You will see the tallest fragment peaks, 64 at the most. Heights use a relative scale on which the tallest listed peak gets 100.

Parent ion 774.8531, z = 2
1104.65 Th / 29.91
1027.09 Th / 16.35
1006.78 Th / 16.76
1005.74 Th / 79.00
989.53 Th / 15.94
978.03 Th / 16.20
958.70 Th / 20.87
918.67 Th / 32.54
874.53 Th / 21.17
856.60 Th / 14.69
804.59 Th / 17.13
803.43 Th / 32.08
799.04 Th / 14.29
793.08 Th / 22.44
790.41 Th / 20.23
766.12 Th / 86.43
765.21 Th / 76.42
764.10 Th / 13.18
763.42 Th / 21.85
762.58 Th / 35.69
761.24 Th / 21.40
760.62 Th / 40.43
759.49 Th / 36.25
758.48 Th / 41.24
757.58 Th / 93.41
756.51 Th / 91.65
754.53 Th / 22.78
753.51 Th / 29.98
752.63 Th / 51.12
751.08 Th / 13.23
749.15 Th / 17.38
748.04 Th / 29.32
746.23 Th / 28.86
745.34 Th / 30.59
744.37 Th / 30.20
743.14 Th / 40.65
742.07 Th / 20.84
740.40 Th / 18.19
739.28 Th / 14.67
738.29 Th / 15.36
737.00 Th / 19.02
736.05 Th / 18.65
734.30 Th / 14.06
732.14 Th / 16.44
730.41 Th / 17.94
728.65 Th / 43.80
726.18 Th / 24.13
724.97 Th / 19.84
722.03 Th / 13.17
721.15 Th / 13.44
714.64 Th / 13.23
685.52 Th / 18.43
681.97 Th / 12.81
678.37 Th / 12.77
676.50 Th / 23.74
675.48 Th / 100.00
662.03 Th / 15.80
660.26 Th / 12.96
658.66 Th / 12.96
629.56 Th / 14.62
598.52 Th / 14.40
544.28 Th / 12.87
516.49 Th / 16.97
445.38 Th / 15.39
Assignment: VSEEVSDQPW[+31.9898]GQR
Match confidence: 0.85
Formula: C64H97N19O26; Calculated monoisotopic mass: 1547.6852 Da; Precursor mass error: +4.2 ppm; Cleavages seen: 6 of 12; Order not shown by the fragments: V1-S2, P9-R13
Annotated peaks:
b4: 445.38
a5: 516.49
b5: 544.28
y5: 675.48
y5 13C: 676.50
y11 2+: 681.97
p-H2O 2+: 766.12
y6: 803.43
y6 13C: 804.59
b8: 874.53
y7: 918.67
y8: 1005.74
y8 13C: 1006.78
y9: 1104.65

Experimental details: Organism: Selaginella moellendorffii. Conditions of this sample: run type: fraction series; material: green tissue; extract: native protein extract, size exclusion chromatography; fraction: SEC fraction 26. Digested with trypsin. Measured on Orbitrap Fusion Lumos. Expect fragment mass errors of up to 0.5 m/z.